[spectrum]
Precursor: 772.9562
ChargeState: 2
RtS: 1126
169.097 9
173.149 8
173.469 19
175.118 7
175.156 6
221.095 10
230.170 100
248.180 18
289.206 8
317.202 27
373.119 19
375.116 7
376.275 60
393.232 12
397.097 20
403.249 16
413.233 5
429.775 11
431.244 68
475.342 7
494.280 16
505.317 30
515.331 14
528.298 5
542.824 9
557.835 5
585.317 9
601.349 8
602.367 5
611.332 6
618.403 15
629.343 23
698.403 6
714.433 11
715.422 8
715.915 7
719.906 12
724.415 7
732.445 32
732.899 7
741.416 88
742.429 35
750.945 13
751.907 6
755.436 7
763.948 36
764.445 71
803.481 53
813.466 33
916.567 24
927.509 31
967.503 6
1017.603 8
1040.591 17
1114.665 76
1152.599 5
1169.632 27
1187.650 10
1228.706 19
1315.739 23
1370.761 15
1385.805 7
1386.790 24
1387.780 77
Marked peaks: 376.275 y1 +K(+229.16); 505.317 y2 +E; 618.403 y3 +I; 732.445 y4 +N; 803.481 y5 +A; 916.567 y6 +L; 1017.603 y7 +T; 1114.665 y8 +P; 557.835 y8^2+; 1228.706 y9 +N; 317.202 b1 +(+229.16)-S; 431.244 b2 +N; 528.298 b3 +P; 629.343 b4 +T; 742.429 b5 +L; 813.466 b6 +A; 927.509 b7 +N; 1040.591 b8 +I; 1169.632 b9 +E; 714.433 y4-H2O; 715.422 y4-NH3; 413.233 b2-H2O; 611.332 b4-H2O; 724.415 b5-H2O; 1152.599 b9-NH3; 289.206 a1; 403.249 a2; 601.349 a4; 763.948 prec-H2O^2+; 764.445 prec-NH3^2+; 230.170 tag ion
ID: (+229.16)-SNPTLANIEK(+229.16)
Probability: 0.99
Modified residues: a TMT 6/10/11-plex tag on the N-terminus and a TMT 6/10/11-plex tag on K10
Calculated mass: 1543.8976 Da
Error: +0.2 ppm
Intensity explained: 63%
Bonds covered: 9 of 9
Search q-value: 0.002
Organism: Chaetomium thermophilum
Measured neutral mass: 1543.898 Da

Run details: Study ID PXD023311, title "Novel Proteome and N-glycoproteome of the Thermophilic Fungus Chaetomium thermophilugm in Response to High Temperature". Organism of origin: Thermochaetoides thermophila. Experimental condition: strain: CGMCC 3.17990; material: mycelium; medium: CCM medium; time: 3 days growth; temperature: 30, 50 and 55 °C mixed in one TMT set; fraction: 4. The protease used was trypsin. How were the spectra acquired? On Q Exactive Plus, using HCD.